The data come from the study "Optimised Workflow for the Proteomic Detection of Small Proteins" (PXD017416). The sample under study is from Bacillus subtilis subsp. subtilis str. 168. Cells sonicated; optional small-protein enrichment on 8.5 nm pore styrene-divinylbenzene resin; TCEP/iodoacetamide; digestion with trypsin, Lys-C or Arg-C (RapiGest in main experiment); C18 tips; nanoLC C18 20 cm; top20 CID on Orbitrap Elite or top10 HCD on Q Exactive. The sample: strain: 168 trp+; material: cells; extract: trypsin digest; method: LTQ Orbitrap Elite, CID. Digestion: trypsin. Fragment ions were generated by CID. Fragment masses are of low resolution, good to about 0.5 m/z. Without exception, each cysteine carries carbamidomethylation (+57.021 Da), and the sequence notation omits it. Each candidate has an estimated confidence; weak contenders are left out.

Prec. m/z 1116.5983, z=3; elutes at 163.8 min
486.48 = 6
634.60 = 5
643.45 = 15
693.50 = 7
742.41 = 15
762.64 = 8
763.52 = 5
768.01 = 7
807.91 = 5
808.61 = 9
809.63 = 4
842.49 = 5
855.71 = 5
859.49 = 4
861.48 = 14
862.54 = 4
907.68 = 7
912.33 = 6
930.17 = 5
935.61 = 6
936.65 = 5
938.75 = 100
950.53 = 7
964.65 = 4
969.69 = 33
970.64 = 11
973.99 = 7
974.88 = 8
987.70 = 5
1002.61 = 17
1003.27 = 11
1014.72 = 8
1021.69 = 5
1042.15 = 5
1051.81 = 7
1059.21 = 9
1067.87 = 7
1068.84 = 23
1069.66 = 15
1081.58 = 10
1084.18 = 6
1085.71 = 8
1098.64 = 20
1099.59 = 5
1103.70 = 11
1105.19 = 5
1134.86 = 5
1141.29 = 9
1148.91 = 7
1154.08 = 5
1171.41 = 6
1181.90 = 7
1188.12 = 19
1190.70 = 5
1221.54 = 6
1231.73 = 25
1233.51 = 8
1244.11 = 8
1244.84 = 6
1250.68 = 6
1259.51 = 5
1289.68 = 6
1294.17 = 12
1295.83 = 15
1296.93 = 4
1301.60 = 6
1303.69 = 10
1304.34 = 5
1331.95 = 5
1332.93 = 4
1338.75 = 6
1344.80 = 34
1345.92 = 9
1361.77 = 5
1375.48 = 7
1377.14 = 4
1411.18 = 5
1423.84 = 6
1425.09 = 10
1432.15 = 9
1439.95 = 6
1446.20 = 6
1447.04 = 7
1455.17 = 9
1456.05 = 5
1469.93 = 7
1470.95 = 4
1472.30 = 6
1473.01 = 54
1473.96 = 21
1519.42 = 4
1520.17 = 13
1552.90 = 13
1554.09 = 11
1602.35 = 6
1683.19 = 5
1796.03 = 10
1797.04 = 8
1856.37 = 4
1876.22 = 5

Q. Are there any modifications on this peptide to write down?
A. The answer is no.

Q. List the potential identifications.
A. LGDAELYVLEQLQPLIQENIVNIVDAFYK
Estimated confidence: 99%

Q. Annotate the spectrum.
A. 938.75 y16++, 1473.01 b13+, 1344.80 b12+, 969.69 y8+, 1231.73 b11+, 1068.84 y9+, 1473.96 b13+ isotope, 1188.12 y20++, 1002.61 y17++, 1295.83 y11+, 643.45 y5+, 1069.66 y9+ isotope, 742.41 y6+, 861.48 b8+, 1552.90 y13+, 1520.17 b27++, 1294.17 y22++, 1103.70 b10+, 1554.09 y13+ isotope, 970.64 y8+ isotope, 1303.69 b23++, 1796.03 b16+, 1059.21 y18++, 1345.92 b12+ isotope, 1432.15 y24++, 1797.04 b16+ isotope, 1085.71 b10-H2O+, 1375.48 y23++, 486.48 b5+, 1084.18 b19++, 1876.22 y16+, 855.71 y7+, 1296.93 y11+ isotope, 862.54 b8+ isotope